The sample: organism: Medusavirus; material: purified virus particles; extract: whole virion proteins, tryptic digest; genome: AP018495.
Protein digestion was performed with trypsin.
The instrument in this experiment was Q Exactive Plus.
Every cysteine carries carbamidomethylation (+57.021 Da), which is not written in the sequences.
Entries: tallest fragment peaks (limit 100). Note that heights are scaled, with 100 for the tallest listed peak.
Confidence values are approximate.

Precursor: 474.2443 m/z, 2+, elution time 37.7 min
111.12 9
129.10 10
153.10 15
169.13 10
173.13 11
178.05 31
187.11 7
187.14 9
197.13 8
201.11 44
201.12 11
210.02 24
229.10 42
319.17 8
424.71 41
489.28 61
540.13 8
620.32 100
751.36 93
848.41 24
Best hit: VPMMGISGR
Reliability: firm, 99%
Elemental formula: C39H70N12O11S2
Calculated mass: 946.4728 Da
Error: +1.3 ppm
Bonds covered: 5 of 8
Precursor neutral mass: 946.474 Da
Residues the ladder does not order: G5-I6, S7-R9
Peak assignments: 169.13 (a2) | 173.13 (internal IS-CO) | 197.13 (b2) | 201.11 (internal PM-CO) | 201.12 (internal IS) | 229.10 (internal PM) | 319.17 (y3) | 424.71 (y8++) | 489.28 (y5) | 620.32 (y6) | 751.36 (y7) | 848.41 (y8)